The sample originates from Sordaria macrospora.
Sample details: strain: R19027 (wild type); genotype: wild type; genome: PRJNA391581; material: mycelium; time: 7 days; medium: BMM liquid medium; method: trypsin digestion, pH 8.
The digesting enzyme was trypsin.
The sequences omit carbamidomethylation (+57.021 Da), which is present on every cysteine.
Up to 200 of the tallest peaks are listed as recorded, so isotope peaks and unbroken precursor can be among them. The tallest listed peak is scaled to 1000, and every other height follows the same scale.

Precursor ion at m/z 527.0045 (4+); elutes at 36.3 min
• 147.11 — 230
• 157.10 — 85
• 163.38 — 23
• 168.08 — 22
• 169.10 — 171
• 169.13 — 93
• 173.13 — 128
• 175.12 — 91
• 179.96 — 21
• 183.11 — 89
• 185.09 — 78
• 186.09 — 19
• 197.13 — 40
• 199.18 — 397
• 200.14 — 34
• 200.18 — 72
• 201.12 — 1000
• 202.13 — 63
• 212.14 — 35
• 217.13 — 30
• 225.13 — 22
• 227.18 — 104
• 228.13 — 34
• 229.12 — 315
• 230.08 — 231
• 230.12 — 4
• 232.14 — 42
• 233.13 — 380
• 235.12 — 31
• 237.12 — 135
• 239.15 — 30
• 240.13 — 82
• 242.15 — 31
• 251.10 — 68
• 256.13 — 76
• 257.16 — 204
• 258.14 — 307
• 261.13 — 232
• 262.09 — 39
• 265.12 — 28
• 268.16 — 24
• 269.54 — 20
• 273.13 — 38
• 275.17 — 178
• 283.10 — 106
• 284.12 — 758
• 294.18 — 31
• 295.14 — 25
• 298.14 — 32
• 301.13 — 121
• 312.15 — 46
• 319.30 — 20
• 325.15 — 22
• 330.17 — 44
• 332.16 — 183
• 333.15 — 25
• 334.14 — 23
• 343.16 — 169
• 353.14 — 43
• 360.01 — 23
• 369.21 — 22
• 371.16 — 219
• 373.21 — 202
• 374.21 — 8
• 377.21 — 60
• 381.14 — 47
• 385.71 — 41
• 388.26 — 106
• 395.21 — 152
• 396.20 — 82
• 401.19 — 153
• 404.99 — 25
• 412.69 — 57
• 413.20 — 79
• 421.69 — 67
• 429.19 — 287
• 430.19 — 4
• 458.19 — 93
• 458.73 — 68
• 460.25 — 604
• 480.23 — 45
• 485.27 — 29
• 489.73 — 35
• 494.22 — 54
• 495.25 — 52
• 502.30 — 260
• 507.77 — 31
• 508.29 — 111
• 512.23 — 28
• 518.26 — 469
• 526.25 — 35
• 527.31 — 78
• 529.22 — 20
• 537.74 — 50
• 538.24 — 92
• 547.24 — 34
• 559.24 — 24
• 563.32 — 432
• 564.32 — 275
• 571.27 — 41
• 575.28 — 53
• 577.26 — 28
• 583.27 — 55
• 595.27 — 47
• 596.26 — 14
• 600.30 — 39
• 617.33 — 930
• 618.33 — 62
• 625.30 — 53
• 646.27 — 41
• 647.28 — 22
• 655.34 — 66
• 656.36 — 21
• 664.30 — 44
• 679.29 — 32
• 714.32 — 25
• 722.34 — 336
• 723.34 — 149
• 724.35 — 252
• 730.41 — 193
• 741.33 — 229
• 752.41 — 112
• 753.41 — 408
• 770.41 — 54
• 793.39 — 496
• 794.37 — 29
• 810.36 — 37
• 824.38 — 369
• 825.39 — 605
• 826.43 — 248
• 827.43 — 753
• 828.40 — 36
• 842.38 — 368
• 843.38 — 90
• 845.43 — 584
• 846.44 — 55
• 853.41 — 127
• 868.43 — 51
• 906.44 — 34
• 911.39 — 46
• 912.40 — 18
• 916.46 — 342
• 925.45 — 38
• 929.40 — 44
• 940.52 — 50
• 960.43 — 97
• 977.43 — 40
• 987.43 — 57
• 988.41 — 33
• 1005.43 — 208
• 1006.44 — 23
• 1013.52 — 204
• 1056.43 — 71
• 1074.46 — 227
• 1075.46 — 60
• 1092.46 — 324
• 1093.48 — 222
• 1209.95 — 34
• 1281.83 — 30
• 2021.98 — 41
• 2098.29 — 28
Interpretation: GAYHPSQTYSPADIDNIQK
Confidence in the match: 99%
PTMs: none
Formula: C92H137N25O32
Cleavages seen: 13 of 18
From protein: Beta-hexosaminidase (SMACR_04610, A0A8S9A4X4)
Location: 252-270
Order taken from the database: G1-H4, P5-Q7
Peak identities: 147.11 y1, 256.13 internal SPA, 257.16 y2-H2O, 258.14 y2-NH3, 275.17 y2, 284.12 internal PAD, 343.16 internal IDN, 371.16 internal SPAD, 388.26 y3, 401.19 a4, 412.69 b8-H2O^2+, 421.69 b8^2+, 429.19 b4, 430.19 b4 13C, 458.19 internal DIDN, 485.27 y4-NH3, 494.22 b9-H2O^2+, 502.30 y4, 512.23 internal PADID, 537.74 b10-H2O^2+, 538.24 b10-NH3^2+, 577.26 internal PSQTY, 595.27 b11^2+, 600.30 y5-NH3, 617.33 y5, 618.33 y5 13C, 664.30 internal PSQTYS, 679.29 b13-H2O^2+, 730.41 y6, 741.33 b7, 824.38 b8-H2O, 827.43 y7-H2O, 828.40 y7-NH3, 842.38 b8, 843.38 b8 13C, 845.43 y7, 846.44 y7 13C, 916.46 y8, 987.43 b9-H2O, 988.41 b9-NH3, 1005.43 b9, 1006.44 b9 13C, 1013.52 y9, 1074.46 b10-H2O, 1075.46 b10-H2O 13C, 1092.46 b10
Probable co-eluting peptide: M[Oxidation]LAFDPTSR/2 at m/z 527.25, with 175.12 y1, 261.13 b2, 332.16 b3, 460.25 y4, 575.28 y5, 722.34 y6, 793.39 y7